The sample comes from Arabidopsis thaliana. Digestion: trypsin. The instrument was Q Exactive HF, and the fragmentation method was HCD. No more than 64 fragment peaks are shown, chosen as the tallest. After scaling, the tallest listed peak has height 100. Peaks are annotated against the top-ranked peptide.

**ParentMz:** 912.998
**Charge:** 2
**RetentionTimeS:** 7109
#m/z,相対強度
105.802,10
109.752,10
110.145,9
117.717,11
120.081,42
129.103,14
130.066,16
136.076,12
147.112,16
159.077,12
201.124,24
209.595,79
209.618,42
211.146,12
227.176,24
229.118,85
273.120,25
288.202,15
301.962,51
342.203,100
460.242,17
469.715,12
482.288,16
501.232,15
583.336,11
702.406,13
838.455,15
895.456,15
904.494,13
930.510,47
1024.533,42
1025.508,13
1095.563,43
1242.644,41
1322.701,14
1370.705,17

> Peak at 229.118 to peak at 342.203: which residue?
The separation is 113.085, consistent with leucine or isoleucine (L/I) at residue mass 113.084.

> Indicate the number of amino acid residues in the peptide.
15 residues in total.

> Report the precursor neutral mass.
By the relation M = (m/z − 1.00728) × 2, M is 1823.981 Da.

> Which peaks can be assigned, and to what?
* 288.202 = y2 +LR
* 482.288 = y4 +GH
* 838.455 = y7 +QEV
* 1024.533 = y8 +W
* 1095.563 = y9 +A
* 1242.644 = y10 +F
* 1370.705 = y11 +Q
* 229.118 = b2 +DI
* 342.203 = b3 +I
* 583.336 = b5 +LQ
* 201.124 = a2
* 904.494 = prec-NH3++
* 227.176 = int II
* 120.081 = imm. F

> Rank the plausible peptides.
DIILQFAWQEVGHLR
Certainty: 90%

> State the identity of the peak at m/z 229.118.
m/z 229.118 is b2: the first 2 residues (DI), charge 1+.